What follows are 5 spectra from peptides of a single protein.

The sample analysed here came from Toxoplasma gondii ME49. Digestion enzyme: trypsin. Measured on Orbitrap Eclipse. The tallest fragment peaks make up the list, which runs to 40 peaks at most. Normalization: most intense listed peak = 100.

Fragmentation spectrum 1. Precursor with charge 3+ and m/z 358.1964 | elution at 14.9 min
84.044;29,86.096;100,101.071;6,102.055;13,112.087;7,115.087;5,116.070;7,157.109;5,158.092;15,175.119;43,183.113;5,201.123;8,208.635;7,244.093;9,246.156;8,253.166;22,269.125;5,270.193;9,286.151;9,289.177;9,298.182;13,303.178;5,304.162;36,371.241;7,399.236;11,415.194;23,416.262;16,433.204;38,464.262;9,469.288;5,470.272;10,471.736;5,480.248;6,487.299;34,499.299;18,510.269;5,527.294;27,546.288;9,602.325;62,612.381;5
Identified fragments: 175.12 (y1 +R), 304.16 (y2 +E), 433.20 (y3 +E), 546.29 (y4 +L), 480.25 (y7++ +REQ), 270.19 (b2 +LR), 399.24 (b3 +E), 527.29 (b4 +Q), 157.11 (y1-H2O), 158.09 (y1-NH3), 286.15 (y2-H2O), 415.19 (y3-H2O), 471.74 (y7-NH3++), 253.17 (b2-NH3), 510.27 (b4-NH3), 371.24 (a3), 499.30 (a4), 84.04 (immonium E-H2O), 86.10 (immonium L/I), 101.07 (immonium Q), 102.06 (immonium E), 112.09 (immonium R-NH3)
Interpretation: LREQLEER
Match confidence: 99%

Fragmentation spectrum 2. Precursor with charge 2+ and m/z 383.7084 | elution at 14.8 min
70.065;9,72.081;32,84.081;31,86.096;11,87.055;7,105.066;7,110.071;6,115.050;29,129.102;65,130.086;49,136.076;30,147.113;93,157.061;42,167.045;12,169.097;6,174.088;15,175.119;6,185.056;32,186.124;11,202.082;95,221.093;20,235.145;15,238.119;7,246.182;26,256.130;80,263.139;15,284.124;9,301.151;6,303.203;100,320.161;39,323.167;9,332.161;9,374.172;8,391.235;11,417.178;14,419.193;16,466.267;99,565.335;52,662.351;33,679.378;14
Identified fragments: 147.11 (y1 +K), 246.18 (y2 +V), 303.20 (y3 +G), 466.27 (y4 +Y), 565.34 (y5 +V), 679.38 (y6 +N), 202.08 (b2 +SN), 301.15 (b3 +V), 129.10 (y1-H2O), 130.09 (y1-NH3), 662.35 (y6-NH3), 185.06 (b2-NH3), 284.12 (b3-NH3), 174.09 (a2), 221.09 (int. YG), 235.15 (int. VY-CO), 263.14 (int. VY), 320.16 (int. VYG), 72.08 (immonium V), 84.08 (immonium K-NH3), 87.06 (immonium N), 136.08 (immonium Y)
Interpretation: SNVYGVK
Match confidence: 99%

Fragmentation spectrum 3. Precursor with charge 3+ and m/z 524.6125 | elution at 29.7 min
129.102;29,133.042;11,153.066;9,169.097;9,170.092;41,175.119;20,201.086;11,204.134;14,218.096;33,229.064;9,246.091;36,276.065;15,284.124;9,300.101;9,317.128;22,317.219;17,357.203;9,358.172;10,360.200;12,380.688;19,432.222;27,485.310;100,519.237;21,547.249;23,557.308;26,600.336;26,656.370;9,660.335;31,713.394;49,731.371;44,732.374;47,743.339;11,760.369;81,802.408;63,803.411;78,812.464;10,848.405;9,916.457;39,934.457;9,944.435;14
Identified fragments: 204.13 (y2 +GK), 317.22 (y3 +L), 485.31 (y5 +PA), 600.34 (y6 +D), 760.37 (y7 +C(+57.02)), 380.69 (y7++), 916.46 (y9 +GV), 557.31 (b6), 656.37 (b7 +V), 713.39 (b8 +G), 357.20 (b8++), 812.46 (b9 +V), 129.10 (y1-H2O), 743.34 (y7-NH3), 284.12 (int. DPA), 317.13 (int. GVC(+57.02)), 358.17 (int. SQAA), 133.04 (immonium C(cam))
Interpretation: AKSQAAVGVC(+57.02)DPALGK
Match confidence: 99%

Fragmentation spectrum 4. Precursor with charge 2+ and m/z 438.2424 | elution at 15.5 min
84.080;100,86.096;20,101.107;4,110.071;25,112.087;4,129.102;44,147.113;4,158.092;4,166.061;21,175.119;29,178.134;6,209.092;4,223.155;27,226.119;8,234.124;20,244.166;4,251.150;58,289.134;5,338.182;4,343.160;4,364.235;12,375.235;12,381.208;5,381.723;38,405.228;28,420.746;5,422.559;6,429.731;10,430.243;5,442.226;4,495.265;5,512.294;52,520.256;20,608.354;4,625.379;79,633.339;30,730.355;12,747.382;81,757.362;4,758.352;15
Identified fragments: 175.12 (y1 +R), 405.23 (y3 +VM), 520.26 (y4 +D), 633.34 (y5 +L), 747.38 (y6 +N), 158.09 (y1-NH3), 289.13 (y2-NH3), 730.36 (y6-NH3), 226.12 (b2-NH3), 101.11 (a1), 429.73 (p-NH3++), 343.16 (int. NLD), 84.08 (immonium K-NH3), 86.10 (immonium L/I), 112.09 (immonium R-NH3)
Interpretation: KNLDVMR
Match confidence: 99%

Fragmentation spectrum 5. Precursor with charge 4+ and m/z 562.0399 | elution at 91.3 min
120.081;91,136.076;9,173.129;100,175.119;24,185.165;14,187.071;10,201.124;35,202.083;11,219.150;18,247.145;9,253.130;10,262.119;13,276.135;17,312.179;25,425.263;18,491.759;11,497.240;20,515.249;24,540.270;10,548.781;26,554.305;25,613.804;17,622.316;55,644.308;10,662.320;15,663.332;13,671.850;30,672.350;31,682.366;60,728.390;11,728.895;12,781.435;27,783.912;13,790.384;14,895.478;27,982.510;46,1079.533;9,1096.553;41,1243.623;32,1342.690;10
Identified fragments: 175.12 (y1 +R), 312.18 (y2 +H), 425.26 (y3 +L), 554.31 (y4 +E), 682.37 (y5 +Q), 781.44 (y6 +V), 895.48 (y7 +N), 982.51 (y8 +S), 491.76 (y8++), 1096.55 (y9 +N), 548.78 (y9++), 1243.62 (y10 +F), 622.32 (y10++), 1342.69 (y11 +V), 671.85 (y11++), 728.39 (y12++ +I), 201.12 (b2 +SL), 515.25 (b6), 662.32 (b7 +F), 790.38 (b8 +Q), 1079.53 (y9-NH3), 540.27 (y9-NH3++), 613.80 (y10-NH3++), 663.33 (y11-NH3++), 783.91 (y13-NH3++), 497.24 (b6-H2O), 644.31 (b7-H2O), 173.13 (a2), 187.07 (int. AD), 202.08 (int. NS), 219.15 (int. VF-CO), 247.15 (int. VF), 262.12 (int. FN), 276.14 (int. FQ), 120.08 (immonium F), 672.35 (y11++ iso1), 728.90 (y12++ iso1)
Interpretation: SLADAGFQIVFNSNVQELHR
Match confidence: 99%

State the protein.
Nucleolar protein 56 (TGME49_247470, A0A125YGZ7).

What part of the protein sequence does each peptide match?
AKSQAAVGVCDPALGK (104-119), SLADAGFQIVFNSNVQELHR (120-139), SNVYGVK (419-425), LREQLEER (426-433), KNLDVMR (445-451).

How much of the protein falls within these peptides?
Of the 536 residues in the protein, the peptides cover 58, or 11%.